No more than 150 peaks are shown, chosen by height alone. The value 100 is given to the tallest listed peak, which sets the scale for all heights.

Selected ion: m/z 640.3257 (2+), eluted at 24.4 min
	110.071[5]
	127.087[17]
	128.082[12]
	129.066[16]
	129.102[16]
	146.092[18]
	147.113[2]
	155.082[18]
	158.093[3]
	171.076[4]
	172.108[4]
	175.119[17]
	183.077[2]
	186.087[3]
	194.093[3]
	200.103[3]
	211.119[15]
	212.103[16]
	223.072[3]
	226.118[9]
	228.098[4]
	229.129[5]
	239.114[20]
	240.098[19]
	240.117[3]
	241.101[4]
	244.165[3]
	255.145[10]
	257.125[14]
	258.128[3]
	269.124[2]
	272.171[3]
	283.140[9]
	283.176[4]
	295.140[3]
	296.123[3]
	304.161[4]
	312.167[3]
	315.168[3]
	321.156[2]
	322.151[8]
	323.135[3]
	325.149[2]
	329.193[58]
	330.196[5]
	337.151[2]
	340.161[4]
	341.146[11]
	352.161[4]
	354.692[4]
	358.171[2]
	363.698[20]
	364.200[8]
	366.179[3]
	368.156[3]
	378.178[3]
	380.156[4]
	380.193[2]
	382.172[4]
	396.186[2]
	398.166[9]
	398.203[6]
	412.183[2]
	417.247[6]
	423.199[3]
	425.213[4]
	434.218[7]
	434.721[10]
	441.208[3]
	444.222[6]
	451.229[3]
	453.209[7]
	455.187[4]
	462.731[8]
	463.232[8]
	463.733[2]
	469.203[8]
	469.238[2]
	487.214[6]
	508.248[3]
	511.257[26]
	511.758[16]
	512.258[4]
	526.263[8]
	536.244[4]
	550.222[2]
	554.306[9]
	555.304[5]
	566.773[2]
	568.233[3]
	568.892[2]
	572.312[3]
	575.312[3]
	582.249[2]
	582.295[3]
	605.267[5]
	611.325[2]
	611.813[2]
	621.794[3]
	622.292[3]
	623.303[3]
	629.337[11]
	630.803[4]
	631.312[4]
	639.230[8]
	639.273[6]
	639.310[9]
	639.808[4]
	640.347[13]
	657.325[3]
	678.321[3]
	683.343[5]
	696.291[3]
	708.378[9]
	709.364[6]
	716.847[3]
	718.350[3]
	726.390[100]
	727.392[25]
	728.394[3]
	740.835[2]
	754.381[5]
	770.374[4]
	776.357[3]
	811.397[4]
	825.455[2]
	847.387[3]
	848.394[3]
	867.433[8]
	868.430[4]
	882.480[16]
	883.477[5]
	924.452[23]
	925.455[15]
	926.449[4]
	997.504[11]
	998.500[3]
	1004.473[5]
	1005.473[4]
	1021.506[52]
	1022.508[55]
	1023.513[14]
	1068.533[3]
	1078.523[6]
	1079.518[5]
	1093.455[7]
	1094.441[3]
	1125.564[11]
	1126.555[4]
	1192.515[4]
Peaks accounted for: 127.09 = a2, 129.07 = internal GA, 155.08 = b2, 158.09 = y1-NH3, 175.12 = y1, 194.09 = b3-H2O, 212.10 = b3, 226.12 = internal PGA, 255.15 = y2-NH3, 272.17 = y2, 283.14 = b4, 283.18 = internal PGK, 312.17 = y3-NH3, 329.19 = y3, 330.20 = y3+i, 341.15 = internal PGAD, 354.69 = y7-H2O^2, 358.17 = internal GKDG, 363.70 = y7^2, 364.20 = y7^2+i, 380.16 = b5-H2O, 398.17 = b5, 398.20 = internal PGKD, 444.22 = y4, 455.19 = b6, 526.26 = y11-NH3^2, 536.24 = b7-H2O, 554.31 = y5-H2O, 555.30 = y5-H2O+i, 572.31 = y5, 611.33 = y6-H2O, 611.81 = y13^2, 629.34 = y6, 631.31 = prec-H2O^2, 708.38 = y7-H2O, 709.36 = y7-NH3, 726.39 = y7, 727.39 = y7+i, 728.39 = y7+2i, 825.46 = y8, 882.48 = y9, 883.48 = y9+i, 997.50 = y10, 998.50 = y10+i, 1068.53 = y11, 1125.56 = y12
Sequences that fit: {"GPGADGVPGKDGPR": "99%"}
Mods: none
Bonds covered: 13 of 13
Observed mass: 1278.637 Da

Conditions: The specimen is from Homo sapiens. Recorded for this sample: clinical group: histologically normal; time: adult; material: gallbladder; extract: basic reversed-phase peptide fractionation; method: basic reversed-phase fractionation, LTQ Orbitrap Elite; fraction: 10. Peptides were fragmented with HCD.